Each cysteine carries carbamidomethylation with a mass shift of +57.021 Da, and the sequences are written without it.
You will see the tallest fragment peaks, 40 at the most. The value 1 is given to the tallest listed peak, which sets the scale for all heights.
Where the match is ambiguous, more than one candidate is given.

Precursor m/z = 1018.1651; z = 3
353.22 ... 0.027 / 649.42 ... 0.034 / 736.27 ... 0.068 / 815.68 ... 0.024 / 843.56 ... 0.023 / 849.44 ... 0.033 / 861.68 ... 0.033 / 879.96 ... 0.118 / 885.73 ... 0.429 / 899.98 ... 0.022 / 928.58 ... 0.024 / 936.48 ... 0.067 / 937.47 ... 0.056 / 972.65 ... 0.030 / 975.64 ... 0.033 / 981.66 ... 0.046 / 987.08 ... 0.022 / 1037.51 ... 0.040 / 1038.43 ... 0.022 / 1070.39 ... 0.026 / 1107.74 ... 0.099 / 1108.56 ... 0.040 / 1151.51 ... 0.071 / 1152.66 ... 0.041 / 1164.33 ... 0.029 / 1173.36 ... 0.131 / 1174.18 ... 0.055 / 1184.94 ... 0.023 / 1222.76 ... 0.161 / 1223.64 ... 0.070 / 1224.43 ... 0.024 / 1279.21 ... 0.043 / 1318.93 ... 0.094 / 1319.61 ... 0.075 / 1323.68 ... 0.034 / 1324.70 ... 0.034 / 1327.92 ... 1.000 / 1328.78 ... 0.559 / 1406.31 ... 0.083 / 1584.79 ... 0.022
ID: ELGVPIVMHDYLTGGFTANTSLSHYCR(me)
Confidence: probable
Modifications: methylation on R27
Molecular formula: C135H206N36O41S2
Theoretical neutral mass: 3051.4583 Da
Share of listed intensity explained: 66%
Cleavages seen: 16 of 26
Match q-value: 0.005
From protein: Ribulose bisphosphate carboxylase large chain (rbcL, O03042)
Location: 259-285
Precursor neutral mass: 3051.473 Da
Order not shown by the fragments: E1-V4, H9-D10, G14-F16, T17-A18, H24-R27
Peaks accounted for:
649.42: y4
736.27: y5
843.56: y15^2
849.44: y6
885.73: y23^3
899.98: y16^2
936.48: y7
972.65: y17-18^2
981.66: y17^2
1037.51: y8
1038.43: y8 iso1
1107.74: y19^2
1151.51: y9
1152.66: y9 iso1
1173.36: y20^2
1222.76: y21^2
1279.21: y22^2
1318.93: y23-18^2
1323.68: y11
1324.70: y11 iso1
1327.92: y23^2
1584.79: y14

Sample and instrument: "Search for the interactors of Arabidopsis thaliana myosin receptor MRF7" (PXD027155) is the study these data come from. The sample is from Arabidopsis thaliana. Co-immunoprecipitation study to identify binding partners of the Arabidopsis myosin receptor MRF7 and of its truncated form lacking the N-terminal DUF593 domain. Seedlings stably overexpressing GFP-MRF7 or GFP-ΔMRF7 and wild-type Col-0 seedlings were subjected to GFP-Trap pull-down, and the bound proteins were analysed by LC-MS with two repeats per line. Sample details: strain: Col-0; material: whole seedlings; genotype: overexpression of GFP-ΔMRF7 (lacking DUF593); treatment: GFP-Trap pull-down; time: 2 weeks; medium: half-strength MS agar; extract: GFP-Trap co-immunoprecipitate, in-gel trypsin digest. The sample was digested using trypsin. How were the spectra acquired? On LTQ Orbitrap Velos, using CID. Expect fragment mass errors of up to 0.5 m/z.